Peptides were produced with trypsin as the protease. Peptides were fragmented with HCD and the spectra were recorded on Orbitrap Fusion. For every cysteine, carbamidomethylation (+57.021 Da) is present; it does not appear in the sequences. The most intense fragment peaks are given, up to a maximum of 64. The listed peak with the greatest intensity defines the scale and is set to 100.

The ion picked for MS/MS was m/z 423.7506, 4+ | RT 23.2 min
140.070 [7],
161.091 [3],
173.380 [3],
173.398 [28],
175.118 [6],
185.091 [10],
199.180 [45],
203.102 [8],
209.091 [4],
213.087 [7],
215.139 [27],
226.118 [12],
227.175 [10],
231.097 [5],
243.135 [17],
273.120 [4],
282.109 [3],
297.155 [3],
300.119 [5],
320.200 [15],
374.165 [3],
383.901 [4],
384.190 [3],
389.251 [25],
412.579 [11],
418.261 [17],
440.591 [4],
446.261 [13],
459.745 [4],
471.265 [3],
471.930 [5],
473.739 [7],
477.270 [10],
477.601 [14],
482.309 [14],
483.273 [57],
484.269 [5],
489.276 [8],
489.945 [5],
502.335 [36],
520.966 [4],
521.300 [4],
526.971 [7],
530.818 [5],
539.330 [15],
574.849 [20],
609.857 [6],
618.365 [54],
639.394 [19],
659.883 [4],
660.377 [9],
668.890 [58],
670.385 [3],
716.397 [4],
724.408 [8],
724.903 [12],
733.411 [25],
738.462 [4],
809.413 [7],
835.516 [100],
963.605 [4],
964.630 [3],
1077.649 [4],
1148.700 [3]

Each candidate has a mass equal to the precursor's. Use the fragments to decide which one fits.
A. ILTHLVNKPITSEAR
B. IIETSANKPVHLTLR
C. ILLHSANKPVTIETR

Candidate B.

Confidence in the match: 99%
Ions assigned: 175.118 y1, 199.180 a2, 203.102 internal-ET-CO, 213.087 internal-ET-H2O, 215.139 internal-LT, 227.175 b2, 231.097 internal-ET, 243.135 internal-IE, 273.120 internal-SAN, 320.200 y5²⁺, 374.165 internal-TSAN, 389.251 y3, 412.579 y11³⁺, 418.261 y7²⁺, 446.261 y12³⁺, 482.309 y8²⁺, 489.276 y13³⁺, 502.335 y4, 526.971 y14³⁺, 530.818 y9-NH3²⁺, 539.330 y9²⁺, 574.849 y10²⁺, 609.857 y11-NH3²⁺, 618.365 y11²⁺, 639.394 y5, 659.883 y12-H2O²⁺, 660.377 y12-NH3²⁺, 668.890 y12²⁺, 724.408 y13-H2O²⁺, 724.903 y13-NH3²⁺, 733.411 y13²⁺, 738.462 y6, 835.516 y7, 963.605 y8, 1077.649 y9, 1148.700 y10